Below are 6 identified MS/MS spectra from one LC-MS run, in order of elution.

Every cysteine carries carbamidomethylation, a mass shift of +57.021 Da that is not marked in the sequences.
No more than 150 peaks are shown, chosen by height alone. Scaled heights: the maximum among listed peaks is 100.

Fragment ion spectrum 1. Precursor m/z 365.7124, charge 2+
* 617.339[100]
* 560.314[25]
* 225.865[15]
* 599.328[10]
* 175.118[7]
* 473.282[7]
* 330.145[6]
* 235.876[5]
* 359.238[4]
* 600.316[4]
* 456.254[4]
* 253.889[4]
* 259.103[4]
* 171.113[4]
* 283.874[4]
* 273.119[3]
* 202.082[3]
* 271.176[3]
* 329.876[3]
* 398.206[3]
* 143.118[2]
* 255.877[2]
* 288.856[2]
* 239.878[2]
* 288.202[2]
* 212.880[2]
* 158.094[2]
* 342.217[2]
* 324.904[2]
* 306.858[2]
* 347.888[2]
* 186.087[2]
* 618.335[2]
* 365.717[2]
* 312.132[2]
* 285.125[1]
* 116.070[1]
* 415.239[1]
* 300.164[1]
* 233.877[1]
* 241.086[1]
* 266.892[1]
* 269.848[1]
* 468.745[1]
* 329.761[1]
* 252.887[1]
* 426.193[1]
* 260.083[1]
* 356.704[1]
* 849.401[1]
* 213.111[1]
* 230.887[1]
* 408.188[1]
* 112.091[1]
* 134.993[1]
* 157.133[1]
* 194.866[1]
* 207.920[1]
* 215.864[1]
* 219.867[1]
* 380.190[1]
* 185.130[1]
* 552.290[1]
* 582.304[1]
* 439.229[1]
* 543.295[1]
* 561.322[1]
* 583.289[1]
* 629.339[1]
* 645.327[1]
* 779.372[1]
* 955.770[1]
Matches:
1. IGSNALR [99%]
Formula: C30H55N11O10
Precursor error: -4.2 ppm
Matched intensity: 69%
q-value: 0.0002
Explained peaks:
143.118: a2
157.133: int(AL-28)
158.094: y1-17
171.113: b2
175.118: y1
185.130: int(AL)
186.087: int(NA)
202.082: int(SN)
259.103: int(GSN)
271.176: y2-17
273.119: int(SNA)
288.202: y2
300.164: y6-18^2+
342.217: y3-17
356.704: precursor-18^2+
359.238: y3
426.193: b5-17
456.254: y4-17
473.282: y4
543.295: y5-17
560.314: y5
561.322: y5 M+1
599.328: y6-18
600.316: y6-17
617.339: y6

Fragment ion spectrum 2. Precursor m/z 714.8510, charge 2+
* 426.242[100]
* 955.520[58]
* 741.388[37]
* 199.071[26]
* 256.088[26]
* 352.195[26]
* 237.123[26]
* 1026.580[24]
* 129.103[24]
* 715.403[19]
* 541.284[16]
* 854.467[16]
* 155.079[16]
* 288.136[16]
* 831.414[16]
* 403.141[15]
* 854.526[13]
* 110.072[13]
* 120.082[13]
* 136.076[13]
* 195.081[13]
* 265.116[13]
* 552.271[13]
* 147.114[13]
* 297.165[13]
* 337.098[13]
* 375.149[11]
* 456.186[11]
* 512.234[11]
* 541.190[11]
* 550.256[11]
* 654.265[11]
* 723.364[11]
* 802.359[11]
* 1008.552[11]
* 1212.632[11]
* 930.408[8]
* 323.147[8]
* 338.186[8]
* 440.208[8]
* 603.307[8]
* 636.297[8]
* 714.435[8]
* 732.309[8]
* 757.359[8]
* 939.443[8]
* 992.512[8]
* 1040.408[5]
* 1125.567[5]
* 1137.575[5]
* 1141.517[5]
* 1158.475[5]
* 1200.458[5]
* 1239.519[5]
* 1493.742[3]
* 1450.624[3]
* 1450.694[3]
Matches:
1. DTGEATLTVDGPPR [99%]
Formula: C59H97N17O24
Precursor error: -1.3 ppm
Matched intensity: 46%
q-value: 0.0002
Explained peaks:
155.079: int(GP)
199.071: b2-18
256.088: b3-18
352.195: y3-17
375.149: a4
403.141: b4
426.242: y4
541.284: y5
723.364: y7-18
741.388: y7
854.467: y8
955.520: y9
1008.552: y10-18
1137.575: y11-18
1212.632: y12

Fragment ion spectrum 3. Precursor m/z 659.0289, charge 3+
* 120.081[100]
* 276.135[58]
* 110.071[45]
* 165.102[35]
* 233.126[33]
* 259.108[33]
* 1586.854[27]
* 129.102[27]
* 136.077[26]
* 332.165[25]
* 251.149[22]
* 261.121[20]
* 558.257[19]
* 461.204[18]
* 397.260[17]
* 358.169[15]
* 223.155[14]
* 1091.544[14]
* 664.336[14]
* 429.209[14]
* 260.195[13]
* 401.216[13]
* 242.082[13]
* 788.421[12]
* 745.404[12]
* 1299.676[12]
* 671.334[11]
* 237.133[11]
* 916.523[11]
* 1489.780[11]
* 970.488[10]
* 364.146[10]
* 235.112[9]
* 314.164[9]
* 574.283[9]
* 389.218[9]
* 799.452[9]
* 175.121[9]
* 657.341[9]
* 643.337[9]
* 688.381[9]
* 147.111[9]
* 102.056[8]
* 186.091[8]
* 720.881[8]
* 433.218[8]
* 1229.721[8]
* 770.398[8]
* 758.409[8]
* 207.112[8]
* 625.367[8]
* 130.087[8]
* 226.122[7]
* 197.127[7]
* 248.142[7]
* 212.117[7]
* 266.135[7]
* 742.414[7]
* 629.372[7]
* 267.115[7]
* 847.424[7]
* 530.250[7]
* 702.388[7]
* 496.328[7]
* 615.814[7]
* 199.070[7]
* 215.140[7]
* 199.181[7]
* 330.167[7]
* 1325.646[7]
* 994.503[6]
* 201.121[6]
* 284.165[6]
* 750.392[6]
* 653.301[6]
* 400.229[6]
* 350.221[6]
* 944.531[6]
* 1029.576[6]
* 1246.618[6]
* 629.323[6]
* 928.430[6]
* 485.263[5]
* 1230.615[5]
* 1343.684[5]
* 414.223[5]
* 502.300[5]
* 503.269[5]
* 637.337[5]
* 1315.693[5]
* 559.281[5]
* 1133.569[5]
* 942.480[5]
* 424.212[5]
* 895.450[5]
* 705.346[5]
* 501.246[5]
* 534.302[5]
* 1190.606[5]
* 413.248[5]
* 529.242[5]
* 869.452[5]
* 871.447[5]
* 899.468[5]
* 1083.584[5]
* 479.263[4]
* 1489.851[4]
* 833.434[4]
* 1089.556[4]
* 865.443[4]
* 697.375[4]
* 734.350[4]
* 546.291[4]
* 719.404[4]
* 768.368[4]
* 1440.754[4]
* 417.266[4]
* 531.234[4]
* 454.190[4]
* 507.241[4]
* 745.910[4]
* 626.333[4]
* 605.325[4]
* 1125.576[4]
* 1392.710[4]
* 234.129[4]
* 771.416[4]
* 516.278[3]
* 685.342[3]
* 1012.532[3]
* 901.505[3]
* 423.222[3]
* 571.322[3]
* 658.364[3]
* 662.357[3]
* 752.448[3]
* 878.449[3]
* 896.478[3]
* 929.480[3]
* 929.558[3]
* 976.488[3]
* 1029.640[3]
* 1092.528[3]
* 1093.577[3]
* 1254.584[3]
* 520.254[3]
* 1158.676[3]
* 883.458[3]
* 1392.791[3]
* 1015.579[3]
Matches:
1. FQIPPYAELKYEVHLK [99%]
Formula: C96H143N21O24
Precursor error: +1.7 ppm
Matched intensity: 40%
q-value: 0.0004
Explained peaks:
102.056: imm. E
110.071: imm. H
120.081: imm. F
129.102: y1-18
130.087: y1-17
136.077: imm. Y
147.111: y1
248.142: a2
259.108: b2-17
260.195: y2
276.135: b2
350.221: int(VHL)
389.218: b3
397.260: y3
429.209: int(PPYA)
461.204: int(PYAE)
479.263: int(EVHL)
496.328: y4
529.242: int(YEVH)
558.257: int(PPYAE)
571.322: y9-17^2+
574.283: int(PYAEL)
625.367: y5
671.334: int(PPYAEL)
745.404: y12^2+
745.910: y12^2+ M+1
771.416: y6-17
788.421: y6
916.523: y7
1489.780: y12
1586.854: y13

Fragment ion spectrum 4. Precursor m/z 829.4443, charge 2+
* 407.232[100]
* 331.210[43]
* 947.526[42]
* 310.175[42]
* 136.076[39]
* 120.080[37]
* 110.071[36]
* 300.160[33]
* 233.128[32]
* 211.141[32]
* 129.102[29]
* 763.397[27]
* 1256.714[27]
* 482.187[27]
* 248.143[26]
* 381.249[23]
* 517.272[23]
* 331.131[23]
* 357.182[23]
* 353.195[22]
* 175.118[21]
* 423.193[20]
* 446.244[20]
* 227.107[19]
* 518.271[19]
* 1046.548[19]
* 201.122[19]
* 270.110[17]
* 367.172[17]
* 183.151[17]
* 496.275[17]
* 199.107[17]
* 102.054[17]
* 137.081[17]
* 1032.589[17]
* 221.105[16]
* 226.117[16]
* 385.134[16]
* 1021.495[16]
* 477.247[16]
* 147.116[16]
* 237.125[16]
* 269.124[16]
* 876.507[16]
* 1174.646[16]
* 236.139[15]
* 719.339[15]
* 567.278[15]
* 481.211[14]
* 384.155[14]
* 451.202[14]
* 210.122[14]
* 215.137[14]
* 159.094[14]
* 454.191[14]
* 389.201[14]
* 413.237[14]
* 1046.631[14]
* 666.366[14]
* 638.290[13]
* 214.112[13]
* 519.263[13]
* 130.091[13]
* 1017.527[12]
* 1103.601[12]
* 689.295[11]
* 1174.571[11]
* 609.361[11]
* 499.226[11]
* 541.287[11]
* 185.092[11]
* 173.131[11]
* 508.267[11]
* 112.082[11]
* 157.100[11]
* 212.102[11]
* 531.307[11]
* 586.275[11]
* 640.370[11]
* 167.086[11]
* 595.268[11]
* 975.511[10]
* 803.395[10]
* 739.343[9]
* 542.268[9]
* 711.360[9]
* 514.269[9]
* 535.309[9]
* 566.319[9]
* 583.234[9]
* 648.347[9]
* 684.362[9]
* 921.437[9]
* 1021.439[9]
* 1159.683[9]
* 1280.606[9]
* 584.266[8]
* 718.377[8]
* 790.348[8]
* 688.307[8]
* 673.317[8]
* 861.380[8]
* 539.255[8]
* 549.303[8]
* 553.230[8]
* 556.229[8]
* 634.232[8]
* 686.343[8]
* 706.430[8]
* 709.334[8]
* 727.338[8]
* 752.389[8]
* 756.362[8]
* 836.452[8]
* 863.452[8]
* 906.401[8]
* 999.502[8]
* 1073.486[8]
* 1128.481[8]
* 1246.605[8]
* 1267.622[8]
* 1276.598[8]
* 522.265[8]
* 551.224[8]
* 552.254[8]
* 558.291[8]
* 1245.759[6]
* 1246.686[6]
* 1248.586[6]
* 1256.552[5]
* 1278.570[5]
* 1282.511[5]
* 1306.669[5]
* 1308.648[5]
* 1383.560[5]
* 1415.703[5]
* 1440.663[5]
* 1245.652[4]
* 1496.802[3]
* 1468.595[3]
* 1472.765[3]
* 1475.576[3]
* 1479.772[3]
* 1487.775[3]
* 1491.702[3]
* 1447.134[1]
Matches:
1. ATDNPLVAIDLQPYK [90%]
Formula: C75H120N18O24
Precursor error: +1.1 ppm
Matched intensity: 24%
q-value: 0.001
Explained peaks:
129.102: y1-18
136.076: imm. Y
270.110: b3-18
310.175: y2
381.249: int(PLVA)
384.155: b4-18
385.134: b4-17
407.232: y3
413.237: int(AIDL)
481.211: b5-18
482.187: b5-17
517.272: y4-18
595.268: b6-17
609.361: int(PLVAID)
711.360: b7
763.397: y6
947.526: y8
1159.683: y10
1256.714: y11

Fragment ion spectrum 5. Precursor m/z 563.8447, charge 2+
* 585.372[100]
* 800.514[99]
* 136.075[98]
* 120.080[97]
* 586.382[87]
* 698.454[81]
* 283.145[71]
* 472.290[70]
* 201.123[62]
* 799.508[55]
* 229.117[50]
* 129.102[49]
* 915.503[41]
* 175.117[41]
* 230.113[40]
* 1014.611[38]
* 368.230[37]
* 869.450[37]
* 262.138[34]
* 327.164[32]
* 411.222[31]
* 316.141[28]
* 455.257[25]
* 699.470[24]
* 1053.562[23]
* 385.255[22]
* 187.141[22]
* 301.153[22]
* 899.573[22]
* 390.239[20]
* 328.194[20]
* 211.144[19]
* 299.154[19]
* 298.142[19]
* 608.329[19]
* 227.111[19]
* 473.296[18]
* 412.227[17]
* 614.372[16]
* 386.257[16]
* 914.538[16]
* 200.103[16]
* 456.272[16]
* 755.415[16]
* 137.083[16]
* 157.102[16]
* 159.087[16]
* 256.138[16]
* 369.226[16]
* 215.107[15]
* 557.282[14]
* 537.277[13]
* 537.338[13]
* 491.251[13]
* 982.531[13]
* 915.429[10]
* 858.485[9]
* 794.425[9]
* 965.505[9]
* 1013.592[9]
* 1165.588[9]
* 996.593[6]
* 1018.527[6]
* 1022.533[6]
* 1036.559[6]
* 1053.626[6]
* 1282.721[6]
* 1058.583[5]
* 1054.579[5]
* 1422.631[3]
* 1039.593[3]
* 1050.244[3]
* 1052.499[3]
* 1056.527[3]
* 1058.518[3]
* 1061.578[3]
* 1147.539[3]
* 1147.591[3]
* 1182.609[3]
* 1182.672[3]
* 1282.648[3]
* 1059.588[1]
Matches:
1. LDVTILSPLR [99%]
Formula: C51H91N13O15
Precursor error: -0.8 ppm
Matched intensity: 31%
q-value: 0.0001
Explained peaks:
175.117: y1
201.123: a2
229.117: b2
368.230: y3-17
385.255: y3
411.222: b4-18
412.227: b4-18 M+1
455.257: y4-17
472.290: y4
473.296: y4 M+1
585.372: y5
698.454: y6
799.508: y7
1013.592: y9

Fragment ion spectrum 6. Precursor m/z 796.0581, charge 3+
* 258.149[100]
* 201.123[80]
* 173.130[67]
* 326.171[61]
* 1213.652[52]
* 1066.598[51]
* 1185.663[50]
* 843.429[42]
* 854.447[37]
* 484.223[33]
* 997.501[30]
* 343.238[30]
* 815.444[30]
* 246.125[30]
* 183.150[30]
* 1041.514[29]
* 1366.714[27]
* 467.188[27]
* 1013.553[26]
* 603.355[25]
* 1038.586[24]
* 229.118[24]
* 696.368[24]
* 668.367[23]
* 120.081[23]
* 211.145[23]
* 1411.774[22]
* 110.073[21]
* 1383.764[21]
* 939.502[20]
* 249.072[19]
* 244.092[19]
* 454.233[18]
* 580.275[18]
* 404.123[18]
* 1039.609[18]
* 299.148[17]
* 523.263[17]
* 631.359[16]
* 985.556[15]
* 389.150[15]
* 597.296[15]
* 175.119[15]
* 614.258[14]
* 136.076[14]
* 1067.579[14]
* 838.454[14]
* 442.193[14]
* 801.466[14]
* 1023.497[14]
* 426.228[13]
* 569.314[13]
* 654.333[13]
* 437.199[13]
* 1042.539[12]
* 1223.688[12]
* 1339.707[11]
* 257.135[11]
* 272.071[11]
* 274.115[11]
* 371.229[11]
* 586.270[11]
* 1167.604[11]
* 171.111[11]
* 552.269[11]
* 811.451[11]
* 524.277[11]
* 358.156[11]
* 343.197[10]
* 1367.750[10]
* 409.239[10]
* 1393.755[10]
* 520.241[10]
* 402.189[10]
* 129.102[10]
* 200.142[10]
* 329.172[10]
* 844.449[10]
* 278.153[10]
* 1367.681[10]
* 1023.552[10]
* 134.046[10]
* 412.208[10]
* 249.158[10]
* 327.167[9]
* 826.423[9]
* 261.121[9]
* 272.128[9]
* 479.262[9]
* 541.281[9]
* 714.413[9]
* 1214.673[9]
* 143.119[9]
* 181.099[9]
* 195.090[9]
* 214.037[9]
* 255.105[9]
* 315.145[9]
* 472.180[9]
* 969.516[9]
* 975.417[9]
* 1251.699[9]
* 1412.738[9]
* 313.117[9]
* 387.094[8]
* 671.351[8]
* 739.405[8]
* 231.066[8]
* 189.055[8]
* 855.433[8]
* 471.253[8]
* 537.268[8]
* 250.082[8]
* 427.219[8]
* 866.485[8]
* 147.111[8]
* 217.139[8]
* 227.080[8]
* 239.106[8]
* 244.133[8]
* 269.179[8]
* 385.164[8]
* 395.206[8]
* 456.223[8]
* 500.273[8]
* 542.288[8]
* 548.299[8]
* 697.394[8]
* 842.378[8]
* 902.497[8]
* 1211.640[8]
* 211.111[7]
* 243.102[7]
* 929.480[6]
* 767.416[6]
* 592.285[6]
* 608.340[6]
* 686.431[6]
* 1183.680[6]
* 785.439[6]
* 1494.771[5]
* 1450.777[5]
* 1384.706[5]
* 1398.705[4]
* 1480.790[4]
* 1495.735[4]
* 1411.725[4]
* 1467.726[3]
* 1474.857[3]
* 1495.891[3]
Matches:
1. SLGLPDDRIVFPTPIDQCIDD [99%]
Formula: C104H164N26O36S
Precursor error: +0.1 ppm
Matched intensity: 34%
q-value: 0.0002
Explained peaks:
120.081: imm. F
134.046: y1
173.130: a2
201.123: b2
231.066: y2-18
249.072: y2
258.149: b3
326.171: int(LPD)
343.238: a4
371.229: b4
389.150: int(CID)
404.123: int(DQC)
427.219: int(TPID)
454.233: int(PIDQ)
524.277: int(PTPID)
696.368: int(PDDRIV)
697.394: b13-18^2+
811.451: b15^2+
854.447: b8
975.417: y8
1066.598: b10
1185.663: a11
1213.652: b11
1383.764: a13
1393.755: b13-18
1411.774: b13

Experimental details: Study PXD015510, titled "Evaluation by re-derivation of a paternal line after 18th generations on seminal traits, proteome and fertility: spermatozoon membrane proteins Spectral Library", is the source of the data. Derived from Oryctolagus cuniculus cuniculus. The study asks whether 18 generations of selection for daily growth in a paternal rabbit line changed seminal traits, seminal plasma and sperm proteome, and fertility, comparing two groups re-derived from vitrified embryos. This dataset is the spectral library for spermatozoon membrane proteins, built from a pool of all membrane samples. Sample details: strain: paternal line R; material: spermatozoa. Proteins were cut into peptides with trypsin. Note that the instrument was TripleTOF 5600.